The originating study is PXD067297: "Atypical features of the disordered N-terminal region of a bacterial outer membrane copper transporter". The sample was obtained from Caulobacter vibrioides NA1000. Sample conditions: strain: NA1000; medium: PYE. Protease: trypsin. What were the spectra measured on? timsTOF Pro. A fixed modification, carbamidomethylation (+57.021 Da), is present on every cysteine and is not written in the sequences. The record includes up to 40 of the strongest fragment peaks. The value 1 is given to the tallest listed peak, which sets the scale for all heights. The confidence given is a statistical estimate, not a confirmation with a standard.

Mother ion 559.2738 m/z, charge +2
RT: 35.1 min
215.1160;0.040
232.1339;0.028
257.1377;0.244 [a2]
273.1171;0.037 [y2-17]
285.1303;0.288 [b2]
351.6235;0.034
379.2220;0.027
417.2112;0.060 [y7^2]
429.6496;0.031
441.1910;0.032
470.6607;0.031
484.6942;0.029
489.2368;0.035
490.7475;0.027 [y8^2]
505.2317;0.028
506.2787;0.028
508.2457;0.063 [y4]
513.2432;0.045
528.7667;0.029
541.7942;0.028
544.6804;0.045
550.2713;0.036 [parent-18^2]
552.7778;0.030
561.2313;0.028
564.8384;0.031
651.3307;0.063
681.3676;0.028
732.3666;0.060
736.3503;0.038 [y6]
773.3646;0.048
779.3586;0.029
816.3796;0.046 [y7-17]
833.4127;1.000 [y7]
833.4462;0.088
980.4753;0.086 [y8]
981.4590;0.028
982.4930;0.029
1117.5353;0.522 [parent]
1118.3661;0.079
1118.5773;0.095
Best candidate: HFPLDAFDR
Confidence: 0.98
Modified residues: none; Precursor mass error: -2.0 ppm; Bond coverage: 4 of 8; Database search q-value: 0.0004; Source protein: 3-hydroxyacyl CoA dehydrogenase (CCNA_00123, A0A0H3C4J0); Protein positions: 106-114; Measured neutral mass: 1116.533 Da